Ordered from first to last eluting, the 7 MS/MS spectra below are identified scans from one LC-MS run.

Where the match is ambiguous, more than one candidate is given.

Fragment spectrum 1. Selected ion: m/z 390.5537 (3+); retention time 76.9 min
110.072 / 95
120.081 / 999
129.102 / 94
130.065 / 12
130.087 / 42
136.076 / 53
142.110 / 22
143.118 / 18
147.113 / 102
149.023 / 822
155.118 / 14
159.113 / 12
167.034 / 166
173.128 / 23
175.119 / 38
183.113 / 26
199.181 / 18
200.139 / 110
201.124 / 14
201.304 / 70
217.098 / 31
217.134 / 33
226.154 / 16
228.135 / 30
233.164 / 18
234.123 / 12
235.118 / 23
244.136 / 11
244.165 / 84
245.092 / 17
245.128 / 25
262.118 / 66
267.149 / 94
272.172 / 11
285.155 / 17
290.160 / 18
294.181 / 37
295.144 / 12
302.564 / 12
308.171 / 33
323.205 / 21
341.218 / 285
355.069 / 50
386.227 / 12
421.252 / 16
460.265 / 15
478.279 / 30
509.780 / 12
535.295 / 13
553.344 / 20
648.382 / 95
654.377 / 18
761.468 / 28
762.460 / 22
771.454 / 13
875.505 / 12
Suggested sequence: FFNLGIHPPK [99%]
Taxon: Tenebrio molitor
Fragment ions:
110.07: imm. H
120.08: imm. F
129.10: y1-H2O+
130.09: y1-NH3+
147.11: y1+
200.14: internal NL-CO
226.15: y2-H2O+
228.14: internal NL
234.12: internal FN-CO
235.12: internal HP
244.17: y2+
262.12: internal FN
267.15: a2+
285.16: internal NLG
295.14: b2+
308.17: internal GIH
323.21: y3-H2O+
341.22: y3+
460.27: y4-H2O+
478.28: y4+
648.38: y6+
761.47: y7+
875.51: y8+

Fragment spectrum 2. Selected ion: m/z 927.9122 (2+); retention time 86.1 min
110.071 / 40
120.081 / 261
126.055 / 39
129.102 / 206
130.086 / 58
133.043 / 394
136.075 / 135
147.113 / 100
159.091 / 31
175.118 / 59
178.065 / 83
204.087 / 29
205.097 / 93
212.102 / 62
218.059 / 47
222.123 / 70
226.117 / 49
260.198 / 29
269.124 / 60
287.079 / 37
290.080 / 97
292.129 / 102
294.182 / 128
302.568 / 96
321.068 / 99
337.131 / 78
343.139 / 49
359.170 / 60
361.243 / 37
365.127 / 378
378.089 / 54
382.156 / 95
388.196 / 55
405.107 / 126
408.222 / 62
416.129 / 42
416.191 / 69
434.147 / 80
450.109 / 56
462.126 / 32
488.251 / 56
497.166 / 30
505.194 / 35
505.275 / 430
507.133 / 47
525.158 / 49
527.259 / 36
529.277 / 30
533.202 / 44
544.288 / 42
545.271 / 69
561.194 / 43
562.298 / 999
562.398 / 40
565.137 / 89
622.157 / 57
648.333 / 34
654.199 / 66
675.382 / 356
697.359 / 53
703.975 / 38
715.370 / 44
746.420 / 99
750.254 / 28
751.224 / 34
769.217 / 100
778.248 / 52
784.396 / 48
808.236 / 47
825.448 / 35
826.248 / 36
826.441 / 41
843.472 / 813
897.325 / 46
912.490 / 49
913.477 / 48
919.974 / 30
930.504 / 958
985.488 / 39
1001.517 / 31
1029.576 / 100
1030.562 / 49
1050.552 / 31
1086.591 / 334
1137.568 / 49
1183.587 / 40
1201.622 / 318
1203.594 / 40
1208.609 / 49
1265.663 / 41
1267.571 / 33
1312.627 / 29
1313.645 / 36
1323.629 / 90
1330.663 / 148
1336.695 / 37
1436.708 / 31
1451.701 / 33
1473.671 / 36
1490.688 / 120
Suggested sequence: FGC[+57.0215]C[+57.0215]EDGVSPALGPNFK [99%]
Taxon: Tenebrio molitor
Fragment ions:
120.08: imm. F
129.10: y1-H2O+
130.09: y1-NH3+
133.04: imm. C(cam)
147.11: y1+
205.10: b2+
212.10: internal PN
218.06: internal GC[+57.0215]
269.12: internal GPN
290.08: internal C[+57.0215]E
294.18: y2+
321.07: internal C[+57.0215]C[+57.0215]
337.13: a3+
359.17: internal PNF
365.13: b3+
378.09: internal GC[+57.0215]C[+57.0215]
405.11: internal C[+57.0215]ED
408.22: y3+
416.19: internal GPNF
450.11: internal C[+57.0215]C[+57.0215]E
462.13: internal C[+57.0215]EDG
488.25: y4-NH3+
497.17: a4+
505.28: y4+
507.13: internal GC[+57.0215]C[+57.0215]E
525.16: b4+
545.27: y5-NH3+
562.30: y5+
565.14: internal C[+57.0215]C[+57.0215]ED
654.20: b5+
675.38: y6+
746.42: y7+
751.22: b6-H2O+
808.24: b7-H2O+
826.25: b7+
826.44: y8-NH3+
843.47: y8+
912.49: y9-H2O+
913.48: y9-NH3+
930.50: y9+
1029.58: y10+
1086.59: y11+
1201.62: y12+
1313.65: y13-NH3+
1330.66: y13+
1473.67: y14-NH3+
1490.69: y14+
Looks chimeric with: KSGFIDASGEFQVETIK, 2+, precursor 928.48. Ions: y2+ 260.20, y3+ 361.24, b6+ 648.33, y9+ 1050.55, y11+ 1208.61

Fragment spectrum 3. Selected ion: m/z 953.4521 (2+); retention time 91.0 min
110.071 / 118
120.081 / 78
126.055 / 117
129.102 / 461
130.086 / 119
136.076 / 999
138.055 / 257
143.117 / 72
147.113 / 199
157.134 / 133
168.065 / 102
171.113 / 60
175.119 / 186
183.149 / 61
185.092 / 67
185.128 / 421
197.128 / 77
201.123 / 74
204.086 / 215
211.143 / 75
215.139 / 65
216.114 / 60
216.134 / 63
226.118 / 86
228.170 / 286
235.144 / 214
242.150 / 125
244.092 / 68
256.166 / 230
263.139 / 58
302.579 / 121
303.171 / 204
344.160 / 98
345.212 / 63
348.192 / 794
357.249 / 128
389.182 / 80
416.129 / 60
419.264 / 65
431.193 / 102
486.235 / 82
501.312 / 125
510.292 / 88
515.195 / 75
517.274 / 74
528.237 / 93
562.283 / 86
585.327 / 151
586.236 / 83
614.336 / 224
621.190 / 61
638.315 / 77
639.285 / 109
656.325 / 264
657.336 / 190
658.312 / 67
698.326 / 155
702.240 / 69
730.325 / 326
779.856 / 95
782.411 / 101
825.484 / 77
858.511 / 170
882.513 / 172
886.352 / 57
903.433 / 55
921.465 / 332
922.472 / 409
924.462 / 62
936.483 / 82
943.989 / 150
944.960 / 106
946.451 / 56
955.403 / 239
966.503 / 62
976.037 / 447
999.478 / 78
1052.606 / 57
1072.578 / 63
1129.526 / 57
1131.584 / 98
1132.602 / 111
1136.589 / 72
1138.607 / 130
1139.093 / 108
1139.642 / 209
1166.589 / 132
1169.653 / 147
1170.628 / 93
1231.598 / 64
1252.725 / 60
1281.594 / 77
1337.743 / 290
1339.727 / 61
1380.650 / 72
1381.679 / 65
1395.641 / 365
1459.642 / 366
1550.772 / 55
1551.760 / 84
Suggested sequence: AIYVPSM[+15.9949]EC[+57.0215]SLEYTVK [90%]
Taxon: Tenebrio molitor
Fragment ions:
129.10: y1-H2O+
130.09: y1-NH3+
136.08: imm. Y
147.11: y1+
157.13: a2+
185.13: b2+
228.17: y2-H2O+
348.19: b3+
431.19: internal VPSM[+15.9949]
510.29: y4+
698.33: y12-CH4SO++
730.33: y12++
779.86: y13++
999.48: y8+
1395.64: y12-CH4SO+
1459.64: y12+

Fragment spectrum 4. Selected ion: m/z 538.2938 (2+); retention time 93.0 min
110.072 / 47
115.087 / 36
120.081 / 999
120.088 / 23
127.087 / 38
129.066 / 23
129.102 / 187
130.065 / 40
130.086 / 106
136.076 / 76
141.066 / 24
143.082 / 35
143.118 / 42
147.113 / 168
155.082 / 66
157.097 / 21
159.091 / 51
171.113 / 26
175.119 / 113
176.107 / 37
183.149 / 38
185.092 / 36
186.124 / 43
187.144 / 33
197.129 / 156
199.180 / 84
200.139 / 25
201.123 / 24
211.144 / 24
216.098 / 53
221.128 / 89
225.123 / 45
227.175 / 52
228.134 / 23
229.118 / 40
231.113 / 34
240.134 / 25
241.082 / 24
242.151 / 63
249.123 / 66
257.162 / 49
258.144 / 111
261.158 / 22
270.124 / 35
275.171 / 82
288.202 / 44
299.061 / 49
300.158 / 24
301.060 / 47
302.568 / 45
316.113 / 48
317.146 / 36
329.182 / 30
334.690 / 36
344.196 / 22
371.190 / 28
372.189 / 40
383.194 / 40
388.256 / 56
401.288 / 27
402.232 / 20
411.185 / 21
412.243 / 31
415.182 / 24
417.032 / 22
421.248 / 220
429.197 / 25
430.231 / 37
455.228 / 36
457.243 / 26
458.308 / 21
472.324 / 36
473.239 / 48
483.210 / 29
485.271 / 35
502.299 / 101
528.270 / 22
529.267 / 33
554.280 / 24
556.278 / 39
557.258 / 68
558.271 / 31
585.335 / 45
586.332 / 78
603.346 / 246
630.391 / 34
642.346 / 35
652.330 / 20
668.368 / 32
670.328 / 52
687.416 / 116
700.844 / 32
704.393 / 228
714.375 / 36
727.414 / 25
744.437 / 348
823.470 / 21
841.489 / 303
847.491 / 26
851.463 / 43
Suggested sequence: [-17.0265]-QLFTTNLQK [99%]
Taxon: Tenebrio molitor
Fragment ions:
120.08: imm. F
129.10: y1-H2O+
130.09: y1-NH3+
147.11: y1+
197.13: a2+
200.14: internal NL-CO
216.10: internal TN
221.13: internal FT-CO
225.12: b2+
228.13: internal NL
231.11: internal FT-H2O
242.15: internal LQ
249.12: internal FT
257.16: y2-H2O+
258.14: y2-NH3+
261.16: internal LF
275.17: y2+
317.15: internal TTN
329.18: internal TNL
344.20: a3+
372.19: b3+
388.26: y3+
430.23: internal TTNL
455.23: b4-H2O+
457.24: internal TNLQ
473.24: b4+
485.27: y4-NH3+
502.30: y4+
556.28: b5-H2O+
557.26: b5-NH3+
585.34: y5-H2O+
603.35: y5+
704.39: y6+
851.46: y7+

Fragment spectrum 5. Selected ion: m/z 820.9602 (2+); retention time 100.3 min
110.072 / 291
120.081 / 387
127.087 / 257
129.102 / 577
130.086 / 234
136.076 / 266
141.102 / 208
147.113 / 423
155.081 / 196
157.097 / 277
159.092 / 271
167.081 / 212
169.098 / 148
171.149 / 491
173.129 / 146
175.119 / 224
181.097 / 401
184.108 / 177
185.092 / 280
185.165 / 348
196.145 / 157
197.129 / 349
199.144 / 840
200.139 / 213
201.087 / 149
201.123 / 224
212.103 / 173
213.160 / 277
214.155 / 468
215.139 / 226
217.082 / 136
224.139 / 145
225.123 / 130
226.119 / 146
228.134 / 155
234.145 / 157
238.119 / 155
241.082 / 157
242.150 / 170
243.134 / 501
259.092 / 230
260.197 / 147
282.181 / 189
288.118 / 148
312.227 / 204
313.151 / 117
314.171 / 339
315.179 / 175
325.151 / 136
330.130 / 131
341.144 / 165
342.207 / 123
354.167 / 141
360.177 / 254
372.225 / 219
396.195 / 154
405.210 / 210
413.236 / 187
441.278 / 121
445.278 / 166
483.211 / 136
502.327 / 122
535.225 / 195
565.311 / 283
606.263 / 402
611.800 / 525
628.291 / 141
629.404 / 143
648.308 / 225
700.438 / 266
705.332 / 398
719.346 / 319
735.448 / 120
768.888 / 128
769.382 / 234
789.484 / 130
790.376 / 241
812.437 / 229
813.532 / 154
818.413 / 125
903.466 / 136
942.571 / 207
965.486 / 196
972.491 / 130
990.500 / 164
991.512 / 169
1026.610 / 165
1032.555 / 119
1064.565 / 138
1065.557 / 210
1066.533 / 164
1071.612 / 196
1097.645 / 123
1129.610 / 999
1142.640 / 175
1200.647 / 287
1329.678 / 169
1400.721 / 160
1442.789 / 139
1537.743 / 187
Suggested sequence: VVLEAPNESSLIELK [99%]
Taxon: Tenebrio molitor
Fragment ions:
129.10: y1-H2O+
130.09: y1-NH3+
147.11: y1+
171.15: a2+
199.14: b2+
260.20: y2+
312.23: b3+
314.17: internal LEA
341.14: internal PNE
441.28: b4+
502.33: y4+
565.31: y10++
628.29: internal PNESSL
789.48: y7+
812.44: prec-NH3++
1032.56: y9+
1129.61: y10+
1200.65: y11+
1329.68: y12+
1442.79: y13+

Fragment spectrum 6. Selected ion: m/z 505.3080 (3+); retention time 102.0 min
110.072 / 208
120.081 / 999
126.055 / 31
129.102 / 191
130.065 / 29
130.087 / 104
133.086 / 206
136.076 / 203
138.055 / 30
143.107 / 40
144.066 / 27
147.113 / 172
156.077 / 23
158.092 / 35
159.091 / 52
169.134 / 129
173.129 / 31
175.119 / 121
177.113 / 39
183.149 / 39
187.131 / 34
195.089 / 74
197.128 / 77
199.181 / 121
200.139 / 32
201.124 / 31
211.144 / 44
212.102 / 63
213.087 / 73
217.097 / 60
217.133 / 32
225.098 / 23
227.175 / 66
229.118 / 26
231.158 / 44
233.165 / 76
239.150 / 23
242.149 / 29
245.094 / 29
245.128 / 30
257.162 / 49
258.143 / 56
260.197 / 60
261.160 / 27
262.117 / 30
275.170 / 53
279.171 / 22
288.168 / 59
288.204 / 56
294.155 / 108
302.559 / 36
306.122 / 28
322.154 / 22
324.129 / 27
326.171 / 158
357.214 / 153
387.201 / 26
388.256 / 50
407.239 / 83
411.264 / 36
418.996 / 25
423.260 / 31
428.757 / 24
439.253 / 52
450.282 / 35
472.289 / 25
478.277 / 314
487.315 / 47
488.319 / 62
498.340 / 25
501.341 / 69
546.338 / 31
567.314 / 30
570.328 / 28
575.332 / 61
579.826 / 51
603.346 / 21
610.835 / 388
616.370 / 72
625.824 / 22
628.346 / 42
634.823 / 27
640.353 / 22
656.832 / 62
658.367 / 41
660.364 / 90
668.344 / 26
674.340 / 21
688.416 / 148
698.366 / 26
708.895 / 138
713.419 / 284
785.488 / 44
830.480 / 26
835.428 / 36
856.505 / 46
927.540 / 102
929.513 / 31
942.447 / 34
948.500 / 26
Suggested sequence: GHVLAPLLPDLLQK [99%]
Taxon: Tenebrio molitor
Fragment ions:
110.07: imm. H
129.10: y1-H2O+
130.09: y1-NH3+
147.11: y1+
195.09: b2+
257.16: y2-H2O+
258.14: y2-NH3+
275.17: y2+
288.17: b6++
294.16: b3+
326.17: internal LPD
357.21: y6++
388.26: y3+
407.24: b4+
439.25: internal LLPD
450.28: a5+
478.28: b5+
501.34: y4+
567.31: internal PDLLQ
575.33: b6+
616.37: y5+
688.42: b7+
713.42: y6+

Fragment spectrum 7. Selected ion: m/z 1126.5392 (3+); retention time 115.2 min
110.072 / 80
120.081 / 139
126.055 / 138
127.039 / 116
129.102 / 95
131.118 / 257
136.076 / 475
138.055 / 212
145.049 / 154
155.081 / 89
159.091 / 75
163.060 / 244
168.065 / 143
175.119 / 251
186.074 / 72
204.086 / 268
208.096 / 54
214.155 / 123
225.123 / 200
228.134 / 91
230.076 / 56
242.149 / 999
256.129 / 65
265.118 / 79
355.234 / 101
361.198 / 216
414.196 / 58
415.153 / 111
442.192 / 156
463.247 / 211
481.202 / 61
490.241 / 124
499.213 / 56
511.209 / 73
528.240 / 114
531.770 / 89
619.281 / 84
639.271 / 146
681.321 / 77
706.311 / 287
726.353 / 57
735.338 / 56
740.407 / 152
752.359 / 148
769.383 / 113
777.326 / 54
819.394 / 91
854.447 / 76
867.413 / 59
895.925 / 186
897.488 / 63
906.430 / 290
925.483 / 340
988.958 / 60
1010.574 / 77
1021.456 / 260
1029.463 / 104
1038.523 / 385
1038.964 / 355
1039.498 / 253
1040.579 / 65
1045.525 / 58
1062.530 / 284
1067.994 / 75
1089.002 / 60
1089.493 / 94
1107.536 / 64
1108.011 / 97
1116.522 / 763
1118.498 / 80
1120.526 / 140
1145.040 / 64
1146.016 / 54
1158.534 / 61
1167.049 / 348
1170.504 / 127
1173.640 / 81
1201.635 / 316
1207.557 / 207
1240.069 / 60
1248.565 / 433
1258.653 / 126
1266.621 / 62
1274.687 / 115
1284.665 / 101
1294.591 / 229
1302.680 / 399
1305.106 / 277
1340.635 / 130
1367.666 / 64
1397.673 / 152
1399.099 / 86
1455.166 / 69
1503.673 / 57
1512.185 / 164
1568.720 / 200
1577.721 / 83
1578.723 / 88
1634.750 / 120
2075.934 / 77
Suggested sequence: RIQINDNALYTPGTGEGPWSSVDSLSEEWR [99%]
Fragment ions:
136.08: imm. Y
159.09: imm. W
175.12: y1+
256.13: internal TPG
355.23: internal IQI
361.20: y2+
414.20: internal DNAL
442.19: internal PGTGE
463.25: b8++
490.24: y3+
499.21: internal PGTGEG
619.28: y4+
706.31: y5+
740.41: b6+
819.39: y6+
854.45: b7+
897.49: a8+
906.43: y7+
925.48: b8+
1021.46: y8+
1029.46: y19-H2O++
1089.00: y20++
1120.53: y9+
1173.64: a10+
1201.64: b10+
1207.56: y10+
1274.69: a11+
1284.67: b11-H2O+
1294.59: y11+
1302.68: b11+
1577.72: y13+
1578.72: y13+ iso1
1634.75: y14+
2075.93: y19+

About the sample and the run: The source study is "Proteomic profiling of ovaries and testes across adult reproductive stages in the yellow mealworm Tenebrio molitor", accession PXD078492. The sample was obtained from Tenebrio molitor. The study profiles the proteomes of adult yellow mealworm gonads to follow reproductive ageing. Ovaries and testes were taken from one eclosion cohort at 1, 20 and 50 days after eclosion: newly emerged adults, peak oviposition and post-peak. Recorded for this sample: material: ovary; time: 1 days post-eclosion. Proteins were proteolysed with trypsin. Spectra were recorded on Q Exactive HF using HCD fragmentation.